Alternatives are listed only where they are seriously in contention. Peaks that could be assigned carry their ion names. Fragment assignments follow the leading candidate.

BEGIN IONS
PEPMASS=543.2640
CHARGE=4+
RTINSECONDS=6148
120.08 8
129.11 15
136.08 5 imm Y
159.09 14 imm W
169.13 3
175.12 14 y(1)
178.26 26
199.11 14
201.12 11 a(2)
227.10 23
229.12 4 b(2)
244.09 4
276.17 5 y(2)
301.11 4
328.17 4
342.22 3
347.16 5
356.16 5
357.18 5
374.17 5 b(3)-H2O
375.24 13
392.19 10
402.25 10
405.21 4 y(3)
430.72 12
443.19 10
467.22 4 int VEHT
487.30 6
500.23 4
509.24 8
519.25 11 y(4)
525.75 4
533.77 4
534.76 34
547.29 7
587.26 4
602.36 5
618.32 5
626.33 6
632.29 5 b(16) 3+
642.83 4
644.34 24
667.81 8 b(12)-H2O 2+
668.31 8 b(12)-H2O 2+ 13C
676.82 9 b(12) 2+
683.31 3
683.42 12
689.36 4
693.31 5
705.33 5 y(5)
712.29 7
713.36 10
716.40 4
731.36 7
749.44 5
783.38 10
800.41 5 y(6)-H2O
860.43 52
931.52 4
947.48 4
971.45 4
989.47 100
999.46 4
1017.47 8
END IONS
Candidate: DIYNHAVEHTTAIWNETR - high, 90%
Modifications: none; Chemical formula: C95H140N28O31; Mass error: +1.4 ppm; Share of listed intensity explained: 18%; Cleavages seen: 7 of 17; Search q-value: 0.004; Protein: Probable phosphinothricin acetyltransferase (Antibiotic resistance) protein (RHE_CH01235, Q2KAU6); Residues: 20-37; Species: Rhizobium etli; Neutral mass: 2169.027 Da

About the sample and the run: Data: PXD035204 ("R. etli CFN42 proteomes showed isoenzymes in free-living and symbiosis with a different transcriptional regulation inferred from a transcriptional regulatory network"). The sample was taken from Rhizobium etli CFN 42. Sample details: strain: CFN42; material: free-living cells; setting: free-living culture; time: 6 h growth; medium: minimal medium with ammonium chloride and succinate. Protein cleavage by trypsin. Which instrument and fragmentation? LTQ and HCD.